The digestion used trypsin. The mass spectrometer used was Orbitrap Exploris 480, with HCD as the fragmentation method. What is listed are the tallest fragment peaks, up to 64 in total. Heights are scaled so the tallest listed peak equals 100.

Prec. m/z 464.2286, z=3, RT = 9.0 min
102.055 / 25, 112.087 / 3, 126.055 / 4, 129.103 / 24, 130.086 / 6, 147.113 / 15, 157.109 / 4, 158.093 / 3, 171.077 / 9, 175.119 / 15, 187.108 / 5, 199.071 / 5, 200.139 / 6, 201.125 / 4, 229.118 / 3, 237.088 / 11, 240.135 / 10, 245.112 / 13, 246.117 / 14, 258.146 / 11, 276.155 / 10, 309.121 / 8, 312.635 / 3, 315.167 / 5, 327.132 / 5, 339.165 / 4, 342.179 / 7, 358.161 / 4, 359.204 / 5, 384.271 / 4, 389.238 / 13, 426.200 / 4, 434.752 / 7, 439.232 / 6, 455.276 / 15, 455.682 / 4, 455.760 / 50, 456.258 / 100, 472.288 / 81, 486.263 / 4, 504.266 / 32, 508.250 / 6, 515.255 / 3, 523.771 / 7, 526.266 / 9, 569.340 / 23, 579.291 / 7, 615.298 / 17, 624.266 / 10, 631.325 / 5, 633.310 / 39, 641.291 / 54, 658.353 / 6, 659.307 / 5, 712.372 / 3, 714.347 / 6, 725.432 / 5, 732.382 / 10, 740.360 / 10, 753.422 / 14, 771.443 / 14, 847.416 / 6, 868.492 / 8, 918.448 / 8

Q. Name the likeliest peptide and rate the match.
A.
  ESQKADVEDLEK (firm)

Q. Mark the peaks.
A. 147.113 -> y1, 276.155 -> y2, 389.238 -> y3, 504.266 -> y4, 633.310 -> y5, 732.382 -> y6, 847.416 -> y7, 918.448 -> y8, 523.771 -> y9++, 631.325 -> y11++, 659.307 -> b6, 129.103 -> y1-H2O, 130.086 -> y1-NH3, 258.146 -> y2-H2O, 486.263 -> y4-H2O, 615.298 -> y5-H2O, 515.255 -> y9-NH3++, 579.291 -> y10-NH3++, 199.071 -> b2-H2O, 327.132 -> b3-H2O, 526.266 -> b5-H2O, 641.291 -> b6-H2O, 740.360 -> b7-H2O, 102.055 -> a1, 315.167 -> internal-KAD, 358.161 -> internal-EDL

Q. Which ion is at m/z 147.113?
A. The annotation at m/z 147.113 is y1, which stands for the last residue (K), charge 1+.

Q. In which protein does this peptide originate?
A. Cell fate regulator YlbF, YheA/YmcA/DUF963 family (Controls sporulation, competence, biofilm development) (SAMN02745218_00377, A0A1M4U1H8, Desulfofundulus australicus), residues 62 to 73; number of other genes with the same peptide: 1.

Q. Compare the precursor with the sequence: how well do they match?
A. The theoretical m/z is 464.2281, which gives an error of +1.2 ppm.

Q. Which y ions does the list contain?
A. y1, y2, y3, y4, y5, y6, y7, y8, y9 and y11.